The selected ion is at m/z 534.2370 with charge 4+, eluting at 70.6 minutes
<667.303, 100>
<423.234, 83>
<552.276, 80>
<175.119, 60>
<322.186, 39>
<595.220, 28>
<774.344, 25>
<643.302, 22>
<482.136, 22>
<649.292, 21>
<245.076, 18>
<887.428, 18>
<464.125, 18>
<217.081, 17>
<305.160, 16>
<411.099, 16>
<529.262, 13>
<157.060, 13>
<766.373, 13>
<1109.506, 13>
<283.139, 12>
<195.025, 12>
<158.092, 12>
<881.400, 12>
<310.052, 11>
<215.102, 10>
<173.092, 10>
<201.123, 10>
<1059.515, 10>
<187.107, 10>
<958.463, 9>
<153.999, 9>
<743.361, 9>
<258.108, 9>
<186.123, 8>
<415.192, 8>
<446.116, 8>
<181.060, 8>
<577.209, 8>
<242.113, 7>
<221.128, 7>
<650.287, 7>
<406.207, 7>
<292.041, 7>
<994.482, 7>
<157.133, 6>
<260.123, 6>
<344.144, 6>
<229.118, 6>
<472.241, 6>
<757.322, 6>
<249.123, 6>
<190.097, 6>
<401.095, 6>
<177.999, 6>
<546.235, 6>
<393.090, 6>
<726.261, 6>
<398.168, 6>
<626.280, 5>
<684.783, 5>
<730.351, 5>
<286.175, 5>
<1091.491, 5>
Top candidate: C[+119.0041]STALMNGKDLDVDETFR
Posterior probability: 90%
Not ruled out: nothing close
Theoretical neutral mass: 2132.9177 Da
Matched intensity: 77%
Bond coverage: 14 of 17
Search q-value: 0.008
Protein: Sodium/potassium-transporting ATPase subunit alpha (A4LAB2)
Measured neutral mass: 2132.919 Da
Stretches of unproven order: C1-S2, N7-K9
Explained peaks:
  175.119 y1
  322.186 y2
  423.234 y3
  552.276 y4
  667.303 y5
  766.373 y6
  881.400 y7
  994.482 y8
  1109.506 y9
  310.052 b2
  411.099 b3
  482.136 b4
  595.220 b5
  726.261 b6
  684.783 b12 2+
  158.092 y1-NH3
  305.160 y2-NH3
  406.207 y3-NH3
  649.292 y5-H2O
  1091.491 y9-H2O
  292.041 b2-H2O
  393.090 b3-H2O
  464.125 b4-H2O
  577.209 b5-H2O
  195.025 a1
  173.092 internal-TA
  186.123 internal-GK
  187.107 internal-DV-CO
  201.123 internal-DL-CO
  215.102 internal-DV
  217.081 internal-DE-CO
  221.128 internal-TF-CO
  229.118 internal-DL
  242.113 internal-STA-H2O
  245.076 internal-DE
  249.123 internal-TF
  260.123 internal-STA
  286.175 internal-TAL
  344.144 internal-DLD
  415.192 internal-NGKD
  472.241 internal-KDLD

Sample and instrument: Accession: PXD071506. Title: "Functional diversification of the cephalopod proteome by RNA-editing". The study covers Homo sapiens and Doryteuthis pealeii. Digestion was done with trypsin. Acquisition: HCD on Orbitrap Exploris 480.